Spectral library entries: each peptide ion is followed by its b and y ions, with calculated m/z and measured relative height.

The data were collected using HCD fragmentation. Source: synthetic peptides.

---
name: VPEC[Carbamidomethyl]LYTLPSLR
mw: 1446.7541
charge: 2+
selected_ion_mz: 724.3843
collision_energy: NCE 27
Mz: [175.119, 197.128, 326.171, 375.235, 472.288, 486.202, 561.802, 585.372, 599.286, 626.324, 674.850, 686.420, 762.349, 849.483, 962.567, 976.481, 1122.598, 1251.640, 1348.693]
abundance: [400, 1000, 800, 200, 3701, 700, 300, 1300, 900, 100, 10000, 3101, 500, 3799, 1600, 400, 1801, 1600, 300]
annotation: ["y1", "b2", "b3", "y3", "y4", "b4", "y9^2", "y5", "b5", "y10^2", "y11^2", "y6", "b6", "y7", "y8", "b8", "y9", "y10", "y11"]

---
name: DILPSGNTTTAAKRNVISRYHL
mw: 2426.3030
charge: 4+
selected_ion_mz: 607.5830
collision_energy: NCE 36
Mz: [132.102, 229.118, 269.161, 342.202, 510.295, 579.331, 634.682, 643.378, 663.692, 675.357, 678.897, 696.043, 714.415, 733.738, 764.939, 788.441, 815.463, 865.987, 923.008, 951.519, 995.035, 1000.495, 1001.553]
abundance: [1500, 8301, 600, 800, 400, 800, 700, 700, 1899, 900, 1000, 8999, 2000, 900, 4099, 600, 3501, 2900, 1500, 6299, 10000, 600, 500]
annotation: ["y1", "b2", "y2", "b3", "y13^3", "y9^2", "y17^3", "y10^2", "y18^3", "y5", "y11^2", "y19^3", "y12^2", "y20^3", "y13^2", "y6", "y14^2", "y15^2", "y16^2", "y17^2", "y18^2", "b10", "y8"]

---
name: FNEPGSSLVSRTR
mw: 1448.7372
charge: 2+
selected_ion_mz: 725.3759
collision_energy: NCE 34
Mz: [175.119, 262.119, 276.167, 391.161, 409.746, 453.262, 481.773, 519.300, 530.299, 594.820, 618.368, 651.842, 731.452, 818.484, 962.538, 1059.591]
abundance: [1000, 3401, 400, 1000, 100, 100, 100, 300, 10000, 900, 200, 800, 100, 200, 200, 1000]
annotation: ["y1", "b2", "y2", "b3", "y7^2", "y8^2", "y9^2", "y4", "y10^2", "y11^2", "y5", "y12^2", "y6", "y7", "y9", "y10"]

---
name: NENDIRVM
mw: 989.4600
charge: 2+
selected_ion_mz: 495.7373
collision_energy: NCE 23
Mz: [150.058, 244.093, 249.127, 358.136, 371.678, 405.228, 421.212, 438.716, 473.163, 518.312, 633.339, 742.348, 747.382, 841.416, 876.424]
abundance: [2500, 4900, 1000, 500, 700, 2500, 700, 700, 900, 2400, 2000, 1100, 10000, 900, 700]
annotation: ["y1", "b2", "y2", "b3", "b6^2", "y3", "b7^2", "y7^2", "b4", "y4", "y5", "b6", "y6", "b7", "y7"]

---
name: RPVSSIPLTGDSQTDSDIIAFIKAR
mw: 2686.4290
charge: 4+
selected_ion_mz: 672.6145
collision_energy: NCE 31
Mz: [175.119, 246.156, 317.705, 320.692, 353.230, 369.219, 374.251, 409.766, 425.761, 466.308, 476.285, 487.335, 527.294, 567.338, 624.851, 634.404, 640.378, 675.375, 683.360, 705.441, 739.404, 782.920, 818.525, 840.434, 850.515, 868.944, 919.468, 931.609, 951.562, 976.010, 1008.584, 1024.537, 1046.636, 1123.611, 1124.595, 1133.668, 1248.695, 1349.742]
abundance: [500, 500, 200, 300, 500, 1500, 1200, 300, 100, 200, 500, 1000, 2300, 500, 500, 1600, 10000, 1400, 600, 3101, 500, 900, 1801, 600, 1801, 1200, 1600, 500, 300, 300, 100, 400, 400, 200, 100, 600, 400, 500]
annotation: ["y1", "y2", "y5^2", "b6^2", "b3", "b7^2", "y3", "y7^2", "b8^2", "y8^2", "b9^2", "y4", "b5", "y10^2", "y11^2", "y5", "b6", "y12^2", "y19^3", "y6", "y13^2", "y14^2", "y7", "y15^2", "b8", "y16^2", "y17^2", "y8", "b9", "y18^2", "b10", "y19^2", "y9", "b11", "y21^2", "y10", "y11", "y12"]

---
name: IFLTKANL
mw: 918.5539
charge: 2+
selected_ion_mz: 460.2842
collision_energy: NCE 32
Mz: [132.102, 246.145, 261.160, 317.182, 374.244, 394.737, 403.742, 445.277, 546.325, 659.409, 674.424, 788.466, 806.477]
abundance: [800, 400, 6499, 500, 200, 300, 100, 5000, 7300, 10000, 200, 800, 4199]
annotation: ["y1", "y2", "b2", "y3", "b3", "b7^2", "y7^2", "y4", "y5", "y6", "b6", "b7", "y7"]

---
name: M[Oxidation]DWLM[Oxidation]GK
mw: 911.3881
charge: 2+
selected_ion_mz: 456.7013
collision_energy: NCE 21
Mz: [147.113, 204.134, 263.070, 325.670, 351.170, 449.149, 464.254, 562.233, 650.333, 709.268, 765.360]
abundance: [6899, 4800, 5898, 800, 4299, 4299, 10000, 1300, 8501, 1100, 7402]
annotation: ["y1", "y2", "b2", "y5^2", "y3", "b3", "y4", "b4", "y5", "b5", "y6"]

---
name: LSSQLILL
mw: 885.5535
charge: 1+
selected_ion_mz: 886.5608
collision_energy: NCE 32
Mz: [201.123, 245.186, 288.155, 358.270, 416.214, 529.298, 642.382, 755.466]
abundance: [1400, 600, 100, 200, 10000, 9902, 3899, 600]
annotation: ["b2", "y2", "b3", "y3", "b4", "b5", "b6", "b7"]

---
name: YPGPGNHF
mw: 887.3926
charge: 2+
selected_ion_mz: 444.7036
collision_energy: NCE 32
Mz: [166.086, 261.123, 286.135, 303.145, 314.646, 318.145, 362.164, 363.172, 417.188, 474.210, 571.262, 586.262, 628.284, 723.321, 725.337]
abundance: [900, 1300, 2800, 2800, 400, 300, 200, 8599, 600, 1400, 5601, 400, 10000, 200, 2800]
annotation: ["y1", "b2", "y5^2", "y2", "y6^2", "b3", "b7^2", "y7^2", "y3", "y4", "y5", "b6", "y6", "b7", "y7"]

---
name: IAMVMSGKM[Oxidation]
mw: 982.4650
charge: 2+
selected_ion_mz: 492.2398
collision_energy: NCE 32
Mz: [166.053, 185.128, 285.125, 294.148, 316.169, 334.659, 351.170, 400.179, 415.237, 438.202, 569.242, 668.311, 799.351, 870.388]
abundance: [1200, 8799, 200, 1700, 3501, 200, 3101, 300, 600, 6099, 10000, 4700, 3999, 2800]
annotation: ["y1", "b2", "y5^2", "y2", "b3", "y6^2", "y3", "y7^2", "b4", "y4", "y5", "y6", "y7", "y8"]

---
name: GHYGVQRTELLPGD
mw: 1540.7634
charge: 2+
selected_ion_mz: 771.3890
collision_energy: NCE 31
Mz: [191.066, 195.088, 288.119, 358.151, 401.203, 415.172, 514.241, 514.749, 571.291, 627.833, 676.359, 742.878, 900.479, 1028.491, 1127.605, 1141.575, 1184.627, 1254.659, 1347.690]
abundance: [100, 3101, 10000, 1100, 700, 200, 200, 1801, 3501, 2400, 100, 100, 200, 1000, 200, 1300, 1100, 5498, 1500]
annotation: ["y2", "b2", "y3", "b3", "y4", "b4", "b5", "b9^2", "b10^2", "b11^2", "b12^2", "y13^2", "y8", "b9", "y10", "b10", "y11", "b11", "y12"]

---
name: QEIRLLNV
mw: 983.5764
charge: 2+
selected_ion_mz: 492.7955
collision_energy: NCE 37
Mz: [118.086, 232.129, 258.108, 377.235, 434.256, 527.294, 614.398, 640.378, 727.482, 753.462, 856.525, 867.505]
abundance: [4651, 3257, 1395, 1163, 5581, 2791, 3022, 2325, 10000, 2559, 3721, 2094]
annotation: ["y1", "y2", "b2", "b6^2", "b7^2", "b4", "y5", "b5", "y6", "b6", "y7", "b7"]

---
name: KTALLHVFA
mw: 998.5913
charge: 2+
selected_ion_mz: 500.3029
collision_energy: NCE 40
Mz: [230.150, 237.123, 301.187, 332.711, 336.192, 350.213, 382.245, 414.271, 473.251, 527.355, 586.335, 664.414, 699.419, 763.482, 770.456, 871.504]
abundance: [961, 7690, 385, 10000, 385, 3653, 769, 1731, 2500, 9615, 385, 7305, 192, 961, 385, 385]
annotation: ["b2", "y2", "b3", "b6^2", "y3", "y6^2", "b7^2", "b4", "y4", "b5", "y5", "b6", "y6", "b7", "y7", "y8"]